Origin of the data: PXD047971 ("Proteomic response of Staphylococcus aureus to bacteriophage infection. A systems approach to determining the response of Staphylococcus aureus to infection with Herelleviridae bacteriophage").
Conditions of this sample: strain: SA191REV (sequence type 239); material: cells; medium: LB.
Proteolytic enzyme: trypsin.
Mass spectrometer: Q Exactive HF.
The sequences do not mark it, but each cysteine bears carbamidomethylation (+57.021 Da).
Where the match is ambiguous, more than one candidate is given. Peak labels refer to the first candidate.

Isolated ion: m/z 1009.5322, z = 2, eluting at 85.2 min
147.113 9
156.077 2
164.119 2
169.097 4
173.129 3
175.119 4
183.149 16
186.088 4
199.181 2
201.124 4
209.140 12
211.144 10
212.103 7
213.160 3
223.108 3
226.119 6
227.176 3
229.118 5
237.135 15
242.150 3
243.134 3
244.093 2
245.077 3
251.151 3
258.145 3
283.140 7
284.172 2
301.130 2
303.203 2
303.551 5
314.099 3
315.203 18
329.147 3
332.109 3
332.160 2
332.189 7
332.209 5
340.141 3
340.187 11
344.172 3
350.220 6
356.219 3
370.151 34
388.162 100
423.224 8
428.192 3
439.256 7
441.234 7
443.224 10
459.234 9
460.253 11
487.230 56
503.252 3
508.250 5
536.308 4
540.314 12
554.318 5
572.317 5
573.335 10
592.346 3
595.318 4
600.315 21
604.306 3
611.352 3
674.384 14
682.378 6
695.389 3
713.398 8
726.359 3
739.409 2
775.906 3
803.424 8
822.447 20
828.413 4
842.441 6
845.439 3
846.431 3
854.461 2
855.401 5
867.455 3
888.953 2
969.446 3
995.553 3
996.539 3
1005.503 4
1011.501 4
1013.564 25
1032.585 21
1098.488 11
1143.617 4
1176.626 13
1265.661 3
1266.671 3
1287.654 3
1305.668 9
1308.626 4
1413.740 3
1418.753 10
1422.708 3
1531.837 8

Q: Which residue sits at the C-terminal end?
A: K, lysine.

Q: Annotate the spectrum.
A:
mz,ion
147.11,y1 +K
332.19,y3 +GQ
460.25,y4 +Q
573.34,y5 +L
674.38,y6 +T
803.42,y7 +E
1013.56,y9 +PI
1176.63,y10 +Y
1305.67,y11 +E
1418.75,y12 +I
1531.84,y13 +I
388.16,b3 +SYH
487.23,b4 +V
600.32,b5 +I
713.40,b6 +I
842.44,b7 +E
1005.50,b8 +Y
503.25,b8 2+
258.15,y2-NH3
443.22,y4-NH3
995.55,y9-H2O
996.54,y9-NH3
1287.65,y11-H2O
370.15,b3-H2O
695.39,b6-H2O
223.11,a2
459.23,a4
572.32,a5
183.15,internal PI-CO
186.09,internal QG
199.18,internal II-CO
209.14,internal HV-CO
211.14,internal PI
213.16,internal VI
227.18,internal II
237.14,internal HV
242.15,internal LQ
243.13,internal IE
301.13,internal YH
340.19,internal PIE
350.22,internal HVI
356.22,internal IIE
441.23,internal PIET
554.32,internal PIETL
682.38,internal PIETLQ

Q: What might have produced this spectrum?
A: SYHVIIEYPIETLQGQK - 99%

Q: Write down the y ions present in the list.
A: y1, y3, y4, y5, y6, y7, y9, y10, y11, y12 and y13.

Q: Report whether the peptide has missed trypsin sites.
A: None were missed.